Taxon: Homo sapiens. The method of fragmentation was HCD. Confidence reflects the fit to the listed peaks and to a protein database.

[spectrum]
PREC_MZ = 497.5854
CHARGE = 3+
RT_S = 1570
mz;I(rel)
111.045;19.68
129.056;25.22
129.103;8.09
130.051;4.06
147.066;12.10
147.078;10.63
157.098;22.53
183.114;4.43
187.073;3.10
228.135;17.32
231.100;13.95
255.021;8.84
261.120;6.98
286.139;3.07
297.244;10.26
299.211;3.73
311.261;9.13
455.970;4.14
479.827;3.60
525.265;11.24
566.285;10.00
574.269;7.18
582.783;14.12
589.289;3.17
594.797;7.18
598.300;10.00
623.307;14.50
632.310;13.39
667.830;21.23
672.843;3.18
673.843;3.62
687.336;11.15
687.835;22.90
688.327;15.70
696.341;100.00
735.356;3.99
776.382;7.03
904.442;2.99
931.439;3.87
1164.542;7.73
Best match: VGAVDADKHHSLGGQ
Confidence: confident, 99%
Calculated mass: 1489.7274 Da
Precursor mass error: +4.7 ppm
Matched intensity: 65%
Bond coverage: 9 of 14
Protein: Protein disulfide-isomerase A6 (PDIA6, Q15084)
Species: Homo sapiens
Measured neutral mass: 1489.734 Da
Order not fixed by the main ion series: A6-K8, H10-L12
Ions assigned: a2 (129.103), y1-NH3 (130.051), y1 (147.078), b2 (157.098), y2-NH3 (187.073), b3 (228.135), y3 (261.120), internal AVD (286.139), y10(2+) (525.265), y11-NH3(2+) (574.269), y11(2+) (582.783), y6 (598.300), y12-H2O(2+) (623.307), y12(2+) (632.310), y13(2+) (667.830), b14(2+) (672.843), y14-H2O(2+) (687.336), y14-NH3(2+) (687.835), y14(2+) (696.341), y7 (735.356), y11 (1164.542)